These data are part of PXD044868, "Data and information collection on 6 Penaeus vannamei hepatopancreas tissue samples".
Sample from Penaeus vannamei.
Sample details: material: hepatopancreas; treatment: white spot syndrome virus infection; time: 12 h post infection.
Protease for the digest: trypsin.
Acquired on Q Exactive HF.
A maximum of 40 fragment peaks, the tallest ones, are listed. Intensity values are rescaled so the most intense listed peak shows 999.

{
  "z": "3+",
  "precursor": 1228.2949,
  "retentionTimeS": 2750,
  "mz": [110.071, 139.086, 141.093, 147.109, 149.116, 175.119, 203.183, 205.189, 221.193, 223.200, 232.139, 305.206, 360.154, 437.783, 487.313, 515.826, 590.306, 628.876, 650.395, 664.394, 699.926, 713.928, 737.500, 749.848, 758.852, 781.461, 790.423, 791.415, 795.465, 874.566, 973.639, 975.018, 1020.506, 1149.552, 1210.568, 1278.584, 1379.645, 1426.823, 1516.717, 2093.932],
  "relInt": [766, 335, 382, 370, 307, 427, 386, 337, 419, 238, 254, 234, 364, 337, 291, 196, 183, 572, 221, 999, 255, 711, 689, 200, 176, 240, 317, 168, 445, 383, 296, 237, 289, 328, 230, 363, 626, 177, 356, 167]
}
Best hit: [iTRAQ8plex]-K[iTRAQ8plex]HVGPEAVYPFDFAHTEETESIMQVGR (0.99)
Modified residues: an iTRAQ 8-plex tag on the N-terminus and an iTRAQ 8-plex tag on K1 | Elemental formula: C151[13C]14H252N42[15N]2O49S | Calculated monoisotopic mass: 3681.8711 Da | Mass error: -2.2 ppm | Backbone bonds with an ion: 18 of 26 | Measured neutral mass: 3681.863 Da
Matched peaks: 110.071 imm(H), 175.119 y1, 232.139 y2, 360.154 int(PFD), 437.783 b2²⁺, 487.313 b3²⁺, 515.826 b4²⁺, 590.306 y5, 628.876 b6²⁺, 664.394 b7²⁺, 713.928 b8²⁺, 737.500 b1, 749.848 y13-H2O²⁺, 758.852 y13²⁺, 790.423 y7, 795.465 b9²⁺, 874.566 b2, 973.639 b3, 975.018 b12²⁺, 1020.506 y9, 1149.552 y10, 1278.584 y11, 1379.645 y12, 1516.717 y13, 2093.932 y18